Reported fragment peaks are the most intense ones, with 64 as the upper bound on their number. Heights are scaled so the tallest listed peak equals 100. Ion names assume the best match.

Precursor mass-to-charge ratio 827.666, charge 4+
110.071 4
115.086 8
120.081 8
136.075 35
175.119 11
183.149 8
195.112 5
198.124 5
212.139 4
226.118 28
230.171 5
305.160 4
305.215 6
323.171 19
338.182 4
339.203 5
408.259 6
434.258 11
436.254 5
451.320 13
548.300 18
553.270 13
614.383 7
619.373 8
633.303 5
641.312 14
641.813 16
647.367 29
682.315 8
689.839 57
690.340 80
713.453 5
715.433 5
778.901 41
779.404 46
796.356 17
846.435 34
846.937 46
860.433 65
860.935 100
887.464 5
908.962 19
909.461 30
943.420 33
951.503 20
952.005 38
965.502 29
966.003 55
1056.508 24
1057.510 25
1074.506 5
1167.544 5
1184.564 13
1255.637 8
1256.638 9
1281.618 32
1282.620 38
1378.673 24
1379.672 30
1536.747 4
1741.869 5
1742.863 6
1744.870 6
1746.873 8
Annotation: 175.119: y1 +R | 338.182: y2 +Y | 553.270: y4 +SQ | 682.315: y5 +E | 796.356: y6 +N | 943.420: y7 +F | 1056.508: y8 +I | 1184.564: y9 +Q | 1281.618: y10 +P | 641.312: y10^2 | 1378.673: y11 +P | 689.839: y11^2 | 1282.620: y22^2 | 434.258: b1 +(+304.21)-E | 548.300: b2 +N | 647.367: b3 +V | 778.901: b12^2 | 860.433: b13^2 +Y | 908.962: b14^2 +P | 965.502: b15^2 +L | 1167.544: y9-NH3 | 1057.510: b7-NH3 | 619.373: a3 | 195.112: internal PP | 198.124: internal PQ-CO | 226.118: internal PQ | 323.171: internal PPQ | 339.203: internal PQI | 436.254: internal LPPQ | 120.081: Imm-F | 136.075: Imm-Y | 305.215: cleaved tag | 641.813: y10^2 M+1 | 690.340: y11^2 M+1 | 779.404: b12^2 M+1 | 860.935: b13^2 M+1 | 909.461: b14^2 M+1 | 966.003: b15^2 M+1 | 1379.672: y11 M+1
Top hit: (+304.21)-ENVPENSRPATGYPLPPQIFNESQYR - 0.90
Elemental formula: C141[13C]7H224N38[15N]2O46
Calculated monoisotopic mass: 3306.6594 Da
Backbone bonds with an ion: 17 of 25
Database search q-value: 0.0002
From protein: Adapter SH3BGRL (SH3BGRL, O75368)
Taxon: Homo sapiens
Measured neutral mass: 3306.635 Da
Order not fixed by the main ion series: E5-G12, S23-Q24

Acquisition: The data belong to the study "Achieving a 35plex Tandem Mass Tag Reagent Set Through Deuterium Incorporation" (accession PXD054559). The sample is from Homo sapiens. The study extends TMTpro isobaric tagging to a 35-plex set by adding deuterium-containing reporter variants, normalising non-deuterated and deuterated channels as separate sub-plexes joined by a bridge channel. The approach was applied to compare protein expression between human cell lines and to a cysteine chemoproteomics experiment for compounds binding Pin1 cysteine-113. The sample: material: cells. Digestion of the proteins employed trypsin. Precursor fragmentation: HCD.